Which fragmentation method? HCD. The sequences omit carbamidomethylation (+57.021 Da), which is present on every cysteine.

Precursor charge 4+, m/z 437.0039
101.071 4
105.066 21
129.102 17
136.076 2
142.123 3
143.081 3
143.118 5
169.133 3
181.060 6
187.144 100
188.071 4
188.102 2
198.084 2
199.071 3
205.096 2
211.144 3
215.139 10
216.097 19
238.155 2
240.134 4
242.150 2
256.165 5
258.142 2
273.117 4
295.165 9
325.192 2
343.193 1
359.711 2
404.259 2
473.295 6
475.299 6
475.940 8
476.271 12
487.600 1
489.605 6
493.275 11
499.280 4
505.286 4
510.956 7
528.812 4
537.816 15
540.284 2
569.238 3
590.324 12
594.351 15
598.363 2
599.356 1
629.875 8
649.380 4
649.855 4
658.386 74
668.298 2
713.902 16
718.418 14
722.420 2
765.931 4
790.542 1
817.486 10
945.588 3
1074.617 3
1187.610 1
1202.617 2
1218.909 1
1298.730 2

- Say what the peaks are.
  immonium Q 101.071; y1-H2O 129.102; a2 187.144; internal SQ-CO 188.102; b2 215.139; internal SQ 216.097; y4^2 238.155; internal EK-H2O 240.134; internal GAI 242.150; internal EK 258.142; internal SQG 273.117; y6^2 359.711; y3 404.259; y8^2 473.295; y4 475.299; b10-H2O^2 505.286; y14^3 510.956; y9-H2O^2 528.812; y9^2 537.816; y5 590.324; y10^2 594.351; y11^2 629.875; y12-H2O^2 649.380; y12^2 658.386; y13-NH3^2 713.902; y6 718.418; y13^2 722.420; y14^2 765.931; y7 817.486; y8 945.588; y9 1074.617; y12-NH3 1298.730

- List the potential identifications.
  TISQGAIEKVKDATRK [very strong]